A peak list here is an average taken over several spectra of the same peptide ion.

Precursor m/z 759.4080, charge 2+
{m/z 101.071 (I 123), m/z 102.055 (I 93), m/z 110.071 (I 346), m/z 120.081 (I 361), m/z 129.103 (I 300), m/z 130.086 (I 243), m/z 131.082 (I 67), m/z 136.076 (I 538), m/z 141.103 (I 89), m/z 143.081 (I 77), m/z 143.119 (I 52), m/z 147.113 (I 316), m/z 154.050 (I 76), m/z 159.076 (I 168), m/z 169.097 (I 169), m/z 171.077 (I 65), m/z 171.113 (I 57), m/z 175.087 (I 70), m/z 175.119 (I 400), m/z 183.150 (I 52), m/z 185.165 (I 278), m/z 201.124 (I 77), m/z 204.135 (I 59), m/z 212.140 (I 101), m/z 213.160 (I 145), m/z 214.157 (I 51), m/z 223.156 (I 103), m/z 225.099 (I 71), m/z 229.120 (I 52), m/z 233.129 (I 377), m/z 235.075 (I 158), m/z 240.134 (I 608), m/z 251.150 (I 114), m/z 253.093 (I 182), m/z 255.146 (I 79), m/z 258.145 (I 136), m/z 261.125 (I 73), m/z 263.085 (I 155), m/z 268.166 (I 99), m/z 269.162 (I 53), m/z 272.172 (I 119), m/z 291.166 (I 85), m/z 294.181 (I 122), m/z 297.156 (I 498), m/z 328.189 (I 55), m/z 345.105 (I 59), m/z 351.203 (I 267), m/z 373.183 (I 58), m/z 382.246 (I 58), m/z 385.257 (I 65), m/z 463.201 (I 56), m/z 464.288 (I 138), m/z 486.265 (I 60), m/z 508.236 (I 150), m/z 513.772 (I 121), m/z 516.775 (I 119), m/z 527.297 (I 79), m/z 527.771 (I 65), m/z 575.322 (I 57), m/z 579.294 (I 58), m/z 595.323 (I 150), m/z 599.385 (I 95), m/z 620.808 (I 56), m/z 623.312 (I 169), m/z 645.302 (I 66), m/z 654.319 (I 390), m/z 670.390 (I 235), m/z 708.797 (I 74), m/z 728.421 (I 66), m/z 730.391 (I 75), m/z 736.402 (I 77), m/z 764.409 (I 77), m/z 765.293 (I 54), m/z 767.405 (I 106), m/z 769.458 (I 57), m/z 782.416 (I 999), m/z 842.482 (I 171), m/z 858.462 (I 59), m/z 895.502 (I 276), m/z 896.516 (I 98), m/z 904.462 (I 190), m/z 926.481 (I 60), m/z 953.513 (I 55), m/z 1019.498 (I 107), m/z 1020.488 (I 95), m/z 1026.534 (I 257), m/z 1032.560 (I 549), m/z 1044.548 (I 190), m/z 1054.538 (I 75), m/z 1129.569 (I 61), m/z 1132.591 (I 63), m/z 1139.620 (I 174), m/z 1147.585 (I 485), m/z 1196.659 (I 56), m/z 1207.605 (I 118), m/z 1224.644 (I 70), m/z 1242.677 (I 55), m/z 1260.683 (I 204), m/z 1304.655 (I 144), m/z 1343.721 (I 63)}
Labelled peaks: y7 at 782.416, b3-H2O at 240.134, b10 at 1032.560, internal PAQ at 297.156, y10 at 1147.585, immonium F at 120.081, immonium H at 110.071, y8 at 895.502, y11 at 1260.683, y1 at 169.097, b6 at 623.312, b2 at 159.076, a6 at 595.323, b3 at 258.145, immonium Q at 101.071, b10^2 at 516.775, y8 iso1 at 896.516, b7 at 736.402, a2 at 131.082, y10-H2O at 1129.569, b5 at 486.265, y3 at 373.183, y11-H2O at 1242.677, internal VID at 328.189
Hits: {"GTVIDHIPAQIGFK + a sodium ion in place of a proton (+21.982 Da) (site open)": "almost certain, 99%"}
Protein match: Aspartate carbamoyltransferase regulatory chain (pyrI, P0A7F3); Taxon: Escherichia coli

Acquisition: The biological source of the sample is Escherichia coli. Peptides were fragmented with HCD.